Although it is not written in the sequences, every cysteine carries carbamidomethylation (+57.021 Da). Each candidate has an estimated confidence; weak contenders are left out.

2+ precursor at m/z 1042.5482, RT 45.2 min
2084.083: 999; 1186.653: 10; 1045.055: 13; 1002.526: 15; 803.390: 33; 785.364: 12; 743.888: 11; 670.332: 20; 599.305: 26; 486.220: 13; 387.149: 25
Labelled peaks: y7 (803.390); y9 +AK (1002.526); y11 +LA (1186.653); b4 (387.149); b5 +V (486.220); b6 +I (599.305); b7 +A (670.332); b8 +D (785.364); precursor (2084.083)
Top hit: DEAAVIADLLAAKPLSSEDR (0.90)
Mods: none
Molecular formula: C89H150N24O33
Monoisotopic mass: 2083.0797 Da
Precursor mass error: +1.0 ppm
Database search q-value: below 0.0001
Protein: Bifunctional protein PutA (putA, A0A0H3C5Q1)
Position in protein: 14-33
Organism: Caulobacter vibrioides

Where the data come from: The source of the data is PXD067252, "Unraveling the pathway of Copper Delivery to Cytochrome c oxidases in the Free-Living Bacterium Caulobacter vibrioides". The sample derives from Caulobacter vibrioides NA1000. Digestion was done with trypsin. Instrument used: timsTOF Pro.